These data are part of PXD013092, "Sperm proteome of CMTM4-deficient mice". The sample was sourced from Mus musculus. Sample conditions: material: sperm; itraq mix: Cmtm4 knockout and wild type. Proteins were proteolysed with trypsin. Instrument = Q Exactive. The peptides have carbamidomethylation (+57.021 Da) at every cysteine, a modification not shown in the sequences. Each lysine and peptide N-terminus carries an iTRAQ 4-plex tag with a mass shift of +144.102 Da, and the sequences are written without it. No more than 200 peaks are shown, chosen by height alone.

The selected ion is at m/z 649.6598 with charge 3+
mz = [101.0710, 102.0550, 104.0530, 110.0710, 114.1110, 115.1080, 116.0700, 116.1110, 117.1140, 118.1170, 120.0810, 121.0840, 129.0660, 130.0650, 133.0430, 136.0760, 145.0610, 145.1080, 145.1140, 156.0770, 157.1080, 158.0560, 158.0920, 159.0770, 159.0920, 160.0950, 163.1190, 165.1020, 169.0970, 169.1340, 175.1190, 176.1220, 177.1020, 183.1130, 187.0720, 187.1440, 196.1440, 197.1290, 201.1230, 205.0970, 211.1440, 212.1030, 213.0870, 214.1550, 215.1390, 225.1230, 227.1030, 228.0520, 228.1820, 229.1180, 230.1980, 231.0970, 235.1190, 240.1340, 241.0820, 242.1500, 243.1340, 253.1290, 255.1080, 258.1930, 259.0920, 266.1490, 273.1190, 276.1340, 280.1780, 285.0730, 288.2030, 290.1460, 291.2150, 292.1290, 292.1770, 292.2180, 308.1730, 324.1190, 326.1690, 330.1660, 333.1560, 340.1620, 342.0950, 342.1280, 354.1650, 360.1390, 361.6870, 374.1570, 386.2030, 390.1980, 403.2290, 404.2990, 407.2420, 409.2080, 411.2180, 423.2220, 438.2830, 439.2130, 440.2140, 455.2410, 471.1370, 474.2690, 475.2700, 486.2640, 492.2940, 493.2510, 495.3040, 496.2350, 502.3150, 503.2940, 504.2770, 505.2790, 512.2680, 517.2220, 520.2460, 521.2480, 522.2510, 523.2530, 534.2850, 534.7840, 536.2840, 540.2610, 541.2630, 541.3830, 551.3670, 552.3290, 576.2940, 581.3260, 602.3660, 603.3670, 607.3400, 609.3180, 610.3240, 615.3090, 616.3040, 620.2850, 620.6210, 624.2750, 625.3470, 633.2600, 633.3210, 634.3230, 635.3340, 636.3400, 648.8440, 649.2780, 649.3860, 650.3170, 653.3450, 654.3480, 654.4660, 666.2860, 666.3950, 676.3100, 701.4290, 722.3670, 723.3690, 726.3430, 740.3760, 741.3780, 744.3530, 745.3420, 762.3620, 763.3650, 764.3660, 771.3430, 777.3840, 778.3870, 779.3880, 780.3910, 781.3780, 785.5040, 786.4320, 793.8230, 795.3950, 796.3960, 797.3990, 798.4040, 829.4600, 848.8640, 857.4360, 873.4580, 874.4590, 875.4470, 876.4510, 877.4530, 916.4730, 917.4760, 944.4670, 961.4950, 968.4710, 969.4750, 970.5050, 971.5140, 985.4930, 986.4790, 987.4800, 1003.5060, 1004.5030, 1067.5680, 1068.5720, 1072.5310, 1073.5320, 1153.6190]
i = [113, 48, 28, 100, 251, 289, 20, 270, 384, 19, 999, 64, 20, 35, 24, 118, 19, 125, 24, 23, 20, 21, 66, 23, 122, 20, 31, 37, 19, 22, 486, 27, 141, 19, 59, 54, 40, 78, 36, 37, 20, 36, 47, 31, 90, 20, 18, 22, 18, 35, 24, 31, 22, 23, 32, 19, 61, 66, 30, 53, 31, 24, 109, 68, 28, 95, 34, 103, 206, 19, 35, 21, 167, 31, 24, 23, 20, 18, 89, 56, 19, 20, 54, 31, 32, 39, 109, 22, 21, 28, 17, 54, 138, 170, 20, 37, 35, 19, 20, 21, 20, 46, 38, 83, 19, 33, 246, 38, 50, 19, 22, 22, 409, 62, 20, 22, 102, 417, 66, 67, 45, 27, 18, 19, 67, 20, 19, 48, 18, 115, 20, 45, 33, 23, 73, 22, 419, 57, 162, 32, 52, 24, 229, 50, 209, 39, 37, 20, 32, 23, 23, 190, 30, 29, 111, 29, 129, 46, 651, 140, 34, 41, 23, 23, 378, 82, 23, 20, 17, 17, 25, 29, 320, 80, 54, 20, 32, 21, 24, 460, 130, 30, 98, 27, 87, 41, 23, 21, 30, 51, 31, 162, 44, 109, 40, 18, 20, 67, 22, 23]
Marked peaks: 101.0710 (Q immonium); 102.0550 (E immonium); 104.0530 (M immonium); 114.1110 (tag reporter); 115.1080 (tag reporter); 116.1110 (tag reporter); 117.1140 (tag reporter); 118.1170 (tag reporter isotope); 120.0810 (F immonium); 121.0840 (F immonium isotope); 136.0760 (Y immonium); 145.0610 (int. SG); 145.1080 (tag ion); 157.1080 (y1-H2O+); 158.0920 (y1-NH3+); 175.1190 (y1+); 176.1220 (y1+ isotope); 177.1020 (int. GF-CO); 183.1130 (int. IS-H2O); 187.1440 (int. TI-CO); 197.1290 (int. TI-H2O); 201.1230 (int. IS); 205.0970 (int. GF); 213.0870 (int. ET-H2O); 214.1550 (int. QI-CO); 215.1390 (int. TI); 225.1230 (int. IE-H2O); 229.1180 (int. ID); 231.0970 (int. ET); 241.0820 (int. EE-H2O); 242.1500 (int. QI); 243.1340 (int. IE); 259.0920 (int. EE); 273.1190 (y2-NH3+); 276.1340 (int. FQ); 280.1780 (a1+); 290.1460 (y2+); 292.1290 (int. SGF); 308.1730 (b1+); 330.1660 (int. TID); 333.1560 (int. GFQ); 342.1280 (int. EET-H2O); 360.1390 (int. EET); 386.2030 (y3-NH3+); 403.2290 (y3+); 411.2180 (a2+); 439.2130 (b2+); 440.2140 (b2+ isotope); 486.2640 (y4-H2O+); 493.2510 (y8-H2O++); 504.2770 (y4+); 505.2790 (y4+ isotope); 512.2680 (a3+); 522.2510 (b3-H2O+); 523.2530 (b3-H2O+ isotope); 540.2610 (b3+); 541.2630 (b3+ isotope); 615.3090 (y5-H2O+); 625.3470 (a4+); 633.3210 (y5+); 634.3230 (y5+ isotope); 635.3340 (b4-H2O+); 636.3400 (b4-H2O+ isotope); 653.3450 (b4+); 654.3480 (b4+ isotope); 722.3670 (b5-H2O+); 723.3690 (b5-H2O+ isotope); 740.3760 (b5+); 741.3780 (b5+ isotope); 744.3530 (y6-H2O+); 745.3420 (y6-NH3+); 762.3620 (y6+); 763.3650 (y6+ isotope); 764.3660 (y6+ 2nd isotope); 779.3880 (b6-H2O+); 780.3910 (b6-H2O+ isotope); 797.3990 (b6+); 798.4040 (b6+ isotope); 857.4360 (y7-H2O+); 875.4470 (y7+); 876.4510 (y7+ isotope); 877.4530 (y7+ 2nd isotope); 916.4730 (a7+); 917.4760 (a7+ isotope); 944.4670 (b7+); 985.4930 (y8-H2O+); 986.4790 (y8-NH3+); 987.4800 (y8-NH3+ isotope); 1003.5060 (y8+); 1004.5030 (y8+ isotope); 1072.5310 (b8+); 1073.5320 (b8+ isotope)
Proposed peptide: YMTISGFQIEETIDR (0.99)
Modified residues: only the fixed ones
Formula: C83[13C]3H135N20[15N]O28S
Calculated monoisotopic mass: 1945.9577 Da
Precursor mass error: -0.1 ppm
Share of listed intensity explained: 73%
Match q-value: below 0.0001
From protein: Annexin A5 (Anxa5, P48036)
Protein positions: 211-225
Measured neutral mass: 1945.958 Da